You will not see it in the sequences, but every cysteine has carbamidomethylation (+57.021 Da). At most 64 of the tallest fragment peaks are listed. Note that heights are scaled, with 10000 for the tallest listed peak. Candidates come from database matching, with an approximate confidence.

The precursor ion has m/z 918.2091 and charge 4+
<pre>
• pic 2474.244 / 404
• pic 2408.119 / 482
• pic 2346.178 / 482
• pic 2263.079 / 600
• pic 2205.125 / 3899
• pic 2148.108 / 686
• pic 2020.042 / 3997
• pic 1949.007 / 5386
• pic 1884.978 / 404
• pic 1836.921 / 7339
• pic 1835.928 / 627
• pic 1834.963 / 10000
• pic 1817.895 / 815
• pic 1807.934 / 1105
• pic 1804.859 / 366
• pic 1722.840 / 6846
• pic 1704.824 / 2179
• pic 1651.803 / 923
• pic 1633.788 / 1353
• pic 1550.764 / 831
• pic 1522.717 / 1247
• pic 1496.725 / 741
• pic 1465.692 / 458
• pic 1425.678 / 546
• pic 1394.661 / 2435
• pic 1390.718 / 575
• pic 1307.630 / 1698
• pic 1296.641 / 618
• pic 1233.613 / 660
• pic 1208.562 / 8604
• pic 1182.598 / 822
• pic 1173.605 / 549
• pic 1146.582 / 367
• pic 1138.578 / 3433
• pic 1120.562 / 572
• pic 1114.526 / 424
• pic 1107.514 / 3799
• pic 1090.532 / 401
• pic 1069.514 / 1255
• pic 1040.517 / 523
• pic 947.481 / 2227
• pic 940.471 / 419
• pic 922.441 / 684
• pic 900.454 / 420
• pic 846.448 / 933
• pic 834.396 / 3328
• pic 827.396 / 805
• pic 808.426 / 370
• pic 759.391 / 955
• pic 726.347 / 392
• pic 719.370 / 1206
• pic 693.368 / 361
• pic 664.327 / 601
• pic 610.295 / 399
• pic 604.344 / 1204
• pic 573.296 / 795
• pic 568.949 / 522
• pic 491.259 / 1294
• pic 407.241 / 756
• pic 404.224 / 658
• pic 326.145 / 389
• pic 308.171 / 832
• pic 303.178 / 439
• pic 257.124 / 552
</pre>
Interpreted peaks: y3 +GAR (303.178); y4 +T (404.224); y5 +S (491.259); y6 +L (604.344); y7 +D (719.370); y8 +D (834.396); y9 +I (947.481); y10 +C (1107.514); y11 +T (1208.562); y12 +V (1307.630); y13 +S (1394.661); y14 +A (1465.692); y15 +G (1522.717); b3 +HAV (308.171); b4 +V (407.241); b8 (693.368); b15 (1390.718); b16 +C (1550.764); b17 +T (1651.803); b18 +A (1722.840); b19 +L (1835.928); b20 +L (1949.007); b21 +A (2020.042); b22 +Q (2148.108); b23 +G (2205.125); b24++ +A (1138.578); b24+++ (759.391); b33++ (1633.788); y22-NH3 (2263.079); b18-H2O (1704.824); b19-H2O (1817.895); b25-NH3 (2346.178); a19 (1807.934); internal-AQG (257.124)
Candidate peptides:
1. HAVVTGGAGFVGSHLCTALLAQGASVTCIDDLSTGAR [firm, 99%]
PTMs: only the fixed ones
Molecular formula: C155H253N47O52S2
Bonds covered: 23 of 36
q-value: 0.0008
Stretches of unproven order: H1-V3, T5-A8, G9-L15, G35-R37

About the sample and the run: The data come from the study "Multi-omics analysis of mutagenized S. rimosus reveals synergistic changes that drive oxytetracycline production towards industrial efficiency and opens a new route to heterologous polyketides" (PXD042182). The biological material was derived from Streptomyces rimosus subsp. rimosus. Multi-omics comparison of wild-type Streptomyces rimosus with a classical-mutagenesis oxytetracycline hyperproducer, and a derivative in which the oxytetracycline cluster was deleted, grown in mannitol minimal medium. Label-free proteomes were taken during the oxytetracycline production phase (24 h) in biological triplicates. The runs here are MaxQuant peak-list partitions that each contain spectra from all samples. Glass-bead lysis in ammonium bicarbonate, trifluoroethanol, DTT/iodoacetamide, trypsin digestion, SepPak cleanup; nanoLC C18 67 min gradient on Q Exactive Plus, data-dependent top 10 HCD; MaxQuant label-free quantification. Experimental condition: material: cells. The digest was prepared with trypsin. Multiply charged fragments may be listed at their singly charged m/z, since the data were charge-deconvoluted.